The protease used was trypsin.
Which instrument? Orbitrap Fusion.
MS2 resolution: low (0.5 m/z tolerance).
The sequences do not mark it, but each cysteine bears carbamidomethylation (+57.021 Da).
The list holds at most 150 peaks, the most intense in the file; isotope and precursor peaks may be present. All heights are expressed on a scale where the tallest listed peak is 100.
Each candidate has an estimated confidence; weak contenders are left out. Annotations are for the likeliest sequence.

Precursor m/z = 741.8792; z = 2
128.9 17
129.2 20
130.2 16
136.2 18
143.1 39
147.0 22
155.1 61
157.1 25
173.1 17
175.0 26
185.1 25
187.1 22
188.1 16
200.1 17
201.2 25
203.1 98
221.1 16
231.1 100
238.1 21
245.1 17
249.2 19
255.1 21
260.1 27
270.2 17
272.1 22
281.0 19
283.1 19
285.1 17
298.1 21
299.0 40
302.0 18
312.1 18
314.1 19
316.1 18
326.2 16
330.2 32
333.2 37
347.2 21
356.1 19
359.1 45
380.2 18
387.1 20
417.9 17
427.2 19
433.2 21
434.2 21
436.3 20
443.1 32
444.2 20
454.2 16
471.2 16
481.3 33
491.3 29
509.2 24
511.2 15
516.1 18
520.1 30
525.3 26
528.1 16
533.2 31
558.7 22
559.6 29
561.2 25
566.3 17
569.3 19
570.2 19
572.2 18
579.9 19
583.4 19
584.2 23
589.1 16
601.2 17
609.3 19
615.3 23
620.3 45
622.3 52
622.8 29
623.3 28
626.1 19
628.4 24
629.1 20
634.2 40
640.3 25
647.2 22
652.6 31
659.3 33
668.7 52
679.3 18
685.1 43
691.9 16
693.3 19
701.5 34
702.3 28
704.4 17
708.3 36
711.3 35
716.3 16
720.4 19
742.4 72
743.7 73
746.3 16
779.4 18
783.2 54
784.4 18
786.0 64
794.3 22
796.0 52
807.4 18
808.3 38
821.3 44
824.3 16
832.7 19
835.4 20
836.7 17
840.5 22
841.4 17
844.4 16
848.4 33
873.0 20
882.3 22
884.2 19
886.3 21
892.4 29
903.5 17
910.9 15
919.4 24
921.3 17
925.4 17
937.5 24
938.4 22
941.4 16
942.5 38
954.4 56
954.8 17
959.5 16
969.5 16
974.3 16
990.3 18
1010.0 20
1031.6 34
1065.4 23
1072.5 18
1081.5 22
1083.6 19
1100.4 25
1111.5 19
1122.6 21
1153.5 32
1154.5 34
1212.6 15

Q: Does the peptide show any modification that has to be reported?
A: No, none to report.

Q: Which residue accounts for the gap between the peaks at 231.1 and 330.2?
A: The distance between the peaks is 99.1, which fits the residue mass of valine (V), 99.1.

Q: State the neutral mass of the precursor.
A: A neutral mass of 1481.744 Da follows from (m/z − 1.00728) × 2.

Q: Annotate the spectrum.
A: {"147.0": "y1+", "203.1": "a2+", "231.1": "b2+", "302.0": "a3+", "312.1": "b3-H2O+", "330.2": "b3+", "333.2": "y2+", "511.2": "b5-H2O+", "583.4": "y4+", "622.3": "y5-H2O+", "640.3": "y5+", "711.3": "y6+", "840.5": "y7+", "882.3": "b9-H2O+", "954.4": "y8+", "1153.5": "y10+"}

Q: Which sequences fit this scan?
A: VMVAQNEAGHLWK
Reliability: 99%
Other contenders: n/a

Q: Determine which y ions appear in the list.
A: y1, y2, y4, y5, y6, y7, y8 and y10.

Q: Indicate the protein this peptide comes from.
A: YbjN domain-containing protein (Tery_3832, Q10XZ9), residues 50 to 62.

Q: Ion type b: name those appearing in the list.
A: b2 and b3.